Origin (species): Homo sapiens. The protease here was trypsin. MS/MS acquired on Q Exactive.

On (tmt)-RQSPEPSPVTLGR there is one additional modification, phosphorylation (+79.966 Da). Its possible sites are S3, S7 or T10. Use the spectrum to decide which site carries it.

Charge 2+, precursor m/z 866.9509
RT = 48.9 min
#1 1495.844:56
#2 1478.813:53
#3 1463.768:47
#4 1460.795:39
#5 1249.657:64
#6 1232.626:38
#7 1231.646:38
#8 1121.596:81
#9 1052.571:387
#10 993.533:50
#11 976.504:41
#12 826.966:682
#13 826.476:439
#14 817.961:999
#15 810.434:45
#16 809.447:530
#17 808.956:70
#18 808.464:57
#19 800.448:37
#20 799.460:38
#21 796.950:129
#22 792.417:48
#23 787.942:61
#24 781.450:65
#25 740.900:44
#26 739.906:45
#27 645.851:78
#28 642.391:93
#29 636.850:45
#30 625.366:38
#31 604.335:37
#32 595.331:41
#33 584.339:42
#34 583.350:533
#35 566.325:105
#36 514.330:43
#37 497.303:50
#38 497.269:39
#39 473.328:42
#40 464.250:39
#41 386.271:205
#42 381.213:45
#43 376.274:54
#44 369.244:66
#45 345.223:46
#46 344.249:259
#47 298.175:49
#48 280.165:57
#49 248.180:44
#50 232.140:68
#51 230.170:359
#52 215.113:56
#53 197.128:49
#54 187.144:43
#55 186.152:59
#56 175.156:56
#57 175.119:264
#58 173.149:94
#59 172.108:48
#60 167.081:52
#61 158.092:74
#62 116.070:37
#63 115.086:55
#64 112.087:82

What is seen for y8 at 826.476 and y10 at 1052.571 fits S3 and does not fit S7. y6 at 642.391, y8 at 826.476 and y10 at 1052.571 can be matched with the modification on S3, but not with it on T10. site: S3 | peptide: (tmt)-RQS(ph)PEPSPVTLGR.

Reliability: almost certain, 99%
Ions assigned:
| m/z | ion |
|---|---|
| 112.087 | imm R-NH3 |
| 158.092 | y1-NH3 |
| 175.119 | y1 |
| 197.128 | int. PV |
| 215.113 | y2-NH3 |
| 230.170 | cleaved tag |
| 232.140 | y2 |
| 280.165 | int. PVT-H2O |
| 298.175 | int. PVT |
| 345.223 | y3 |
| 381.213 | int. PSPV |
| 386.271 | b1 |
| 497.269 | b7-H3PO4 2+ |
| 497.303 | b2-NH3 |
| 514.330 | b2 |
| 583.350 | b3-H3PO4 |
| 595.331 | b9-H3PO4 2+ |
| 625.366 | y6-NH3 |
| 642.391 | y6 |
| 645.851 | b10-H3PO4 2+ |
| 808.464 | y8-H2O |
| 809.447 | b5-H3PO4 |
| 817.961 | precursor-H3PO4 2+ |
| 826.476 | y8 |
| 993.533 | b7-H3PO4 |
| 1052.571 | y10 |
| 1121.596 | y11-H3PO4 |
| 1249.657 | y12-H3PO4 |
| 1460.795 | b12-H3PO4 |